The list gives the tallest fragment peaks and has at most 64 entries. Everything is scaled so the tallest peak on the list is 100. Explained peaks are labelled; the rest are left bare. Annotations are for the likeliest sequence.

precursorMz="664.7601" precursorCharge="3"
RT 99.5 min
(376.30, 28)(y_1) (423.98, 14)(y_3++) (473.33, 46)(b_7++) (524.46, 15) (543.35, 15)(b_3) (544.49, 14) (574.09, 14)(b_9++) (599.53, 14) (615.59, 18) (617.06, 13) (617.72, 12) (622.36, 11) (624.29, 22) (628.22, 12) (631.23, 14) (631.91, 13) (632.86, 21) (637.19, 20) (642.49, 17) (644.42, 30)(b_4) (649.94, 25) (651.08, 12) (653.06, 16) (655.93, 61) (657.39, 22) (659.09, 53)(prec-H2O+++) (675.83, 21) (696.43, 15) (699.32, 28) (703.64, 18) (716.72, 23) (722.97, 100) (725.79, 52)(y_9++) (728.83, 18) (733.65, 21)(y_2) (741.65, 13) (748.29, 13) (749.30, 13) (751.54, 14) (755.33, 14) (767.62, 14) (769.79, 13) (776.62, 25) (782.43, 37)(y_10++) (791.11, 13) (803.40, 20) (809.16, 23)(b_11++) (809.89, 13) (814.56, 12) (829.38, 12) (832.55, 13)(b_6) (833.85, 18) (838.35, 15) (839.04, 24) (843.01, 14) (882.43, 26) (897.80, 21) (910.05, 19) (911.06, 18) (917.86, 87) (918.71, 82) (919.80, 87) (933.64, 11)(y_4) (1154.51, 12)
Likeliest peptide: [TMT6plex]-SLLTSTINSIK[TMT6plex]K[TMT6plex]
Assignment confidence: near certain, 99%
PTMs: a TMT 6/10/11-plex tag on the N-terminus, a TMT 6/10/11-plex tag on K11 and a TMT 6/10/11-plex tag on K12; Theoretical neutral mass: 1991.2599 Da; Share of listed intensity explained: 23%; Bond coverage: 9 of 11; Protein: Unconventional myosin-Va (MYO5A, Q9Y4I1); Organism: Homo sapiens; Stretches of unproven order: S1-L2, S5-T6

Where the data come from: This one is from Homo sapiens. Recorded for this sample: fraction: 18. Protease used: trypsin. Fragmentation by CID; spectra measured on Orbitrap Fusion Lumos. Fragment tolerance: 0.5 m/z.